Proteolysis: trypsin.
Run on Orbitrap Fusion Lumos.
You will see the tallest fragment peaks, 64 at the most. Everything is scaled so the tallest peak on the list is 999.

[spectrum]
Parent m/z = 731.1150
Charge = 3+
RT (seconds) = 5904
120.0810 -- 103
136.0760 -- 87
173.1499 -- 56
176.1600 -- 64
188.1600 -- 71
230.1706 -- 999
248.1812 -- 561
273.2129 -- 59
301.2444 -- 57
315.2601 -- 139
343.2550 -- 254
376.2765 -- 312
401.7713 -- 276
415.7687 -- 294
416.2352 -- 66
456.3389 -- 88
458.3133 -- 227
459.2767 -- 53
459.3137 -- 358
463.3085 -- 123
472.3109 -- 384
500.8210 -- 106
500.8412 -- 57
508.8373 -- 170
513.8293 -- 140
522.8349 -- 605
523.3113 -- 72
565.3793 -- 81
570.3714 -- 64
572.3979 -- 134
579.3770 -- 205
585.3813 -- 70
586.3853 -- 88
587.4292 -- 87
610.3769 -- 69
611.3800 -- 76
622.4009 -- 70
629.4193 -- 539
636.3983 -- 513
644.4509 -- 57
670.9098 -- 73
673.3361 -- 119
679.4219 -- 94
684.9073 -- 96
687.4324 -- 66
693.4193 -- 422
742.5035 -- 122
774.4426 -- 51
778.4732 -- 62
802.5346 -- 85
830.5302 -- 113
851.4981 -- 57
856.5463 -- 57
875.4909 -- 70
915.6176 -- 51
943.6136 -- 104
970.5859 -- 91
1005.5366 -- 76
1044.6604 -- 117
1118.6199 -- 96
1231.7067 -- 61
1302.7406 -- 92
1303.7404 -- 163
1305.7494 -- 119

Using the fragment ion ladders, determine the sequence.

Given a precursor m/z of 731.1150 and a charge of 3+, the neutral mass equals 2190.323 Da.

y fragments, read from the C-terminus, starting with one water and one proton (19.018):
y1 376.2765: +357.2587 = K(+229.16)
y2 523.3113: +147.0348 = M(+15.99)
y3 636.3983: +113.0870 = L/I
y4 693.4193: +57.0210 = G
Last y ion to MH+: 1497.91 = unidentified residues

b ladder as read from the N-terminus, with a proton (1.007) as the base:
b1 587.4292: +586.4219 = K(+229.16) with the terminal +229.16
b2 644.4509: +57.0217 = G
b3 830.5302: +186.0793 = W
b4 943.6136: +113.0834 = L/I
b5 1044.6604: +101.0468 = T

Given the precursor mass, the b ion at 1044.6604 and the y ion at 693.4193 break bonds that are 454.26 apart: unidentified residues

Result: [+229.1629]-K[+229.1629]GWLT{454.26}GLM[+15.9949]K[+229.1629], incomplete where a mass is shown. Read L as L or I.

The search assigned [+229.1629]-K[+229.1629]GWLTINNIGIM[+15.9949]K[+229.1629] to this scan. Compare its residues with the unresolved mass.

The gap of 454.26 is INNI, calculated 454.254.
Its calculated mass is 2190.317 Da, and the precursor gives 2190.323.

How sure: high, 99%
Peak annotations:
tag ion 230.1706
y1 376.2765
b3^2+ 415.7687
y2-CH4SO 459.3137
b4-H2O^2+ 463.3085
b4^2+ 472.3109
b5-H2O^2+ 513.8293
b5^2+ 522.8349
y2 523.3113
b6-H2O^2+ 570.3714
y3-CH4SO 572.3979
b6^2+ 579.3770
b1 587.4292
y4-CH4SO 629.4193
y3 636.3983
b2 644.4509
b8-NH3^2+ 684.9073
y4 693.4193
y5-CH4SO 742.5035
y11^2+ 774.4426
b10^2+ 778.4732
a3 802.5346
b3 830.5302
y6-CH4SO 856.5463
a4 915.6176
b4 943.6136
y7-CH4SO 970.5859
b5 1044.6604